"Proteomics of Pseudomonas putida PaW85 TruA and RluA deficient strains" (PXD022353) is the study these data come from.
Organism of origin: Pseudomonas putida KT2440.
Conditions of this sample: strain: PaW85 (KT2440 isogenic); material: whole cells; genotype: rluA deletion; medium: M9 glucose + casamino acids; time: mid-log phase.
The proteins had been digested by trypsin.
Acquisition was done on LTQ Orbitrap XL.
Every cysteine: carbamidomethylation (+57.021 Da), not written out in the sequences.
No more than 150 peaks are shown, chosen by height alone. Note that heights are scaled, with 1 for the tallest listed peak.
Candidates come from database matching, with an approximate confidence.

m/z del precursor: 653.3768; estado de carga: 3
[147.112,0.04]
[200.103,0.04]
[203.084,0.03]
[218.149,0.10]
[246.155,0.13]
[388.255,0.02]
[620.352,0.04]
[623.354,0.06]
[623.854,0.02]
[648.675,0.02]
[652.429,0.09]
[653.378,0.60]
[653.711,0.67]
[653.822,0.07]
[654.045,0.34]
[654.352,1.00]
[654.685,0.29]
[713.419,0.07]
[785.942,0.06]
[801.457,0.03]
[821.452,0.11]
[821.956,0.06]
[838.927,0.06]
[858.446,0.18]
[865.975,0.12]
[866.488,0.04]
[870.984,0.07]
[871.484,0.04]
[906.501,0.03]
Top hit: VKEHRKPEQLPLDAVAK, 90%
Mods: none | Calculated monoisotopic mass: 1957.1109 Da | Precursor mass error: -1.2 ppm | Intensity explained: 56% | Bond coverage: 8 of 16 | Taxon: Pseudomonas putida
Assignments: y(1) (147.112) | y(2) (218.149) | y(4) (388.255) | y(7) (713.419) | y(14)++ (801.457) | y(15)++ (865.975) | y(16)+++ (620.352) | b(10)++ (623.354) | b(13)++ (785.942) | b(14)++ (821.452) | b(15)++ (870.984) | b(16)++ (906.501) | parent+++ (653.378) | b(10)++ isotope (623.854) | parent+++ isotope (653.711) | parent+++ 2nd isotope (654.045) | b(14)++ isotope (821.956) | b(15)++ isotope (871.484)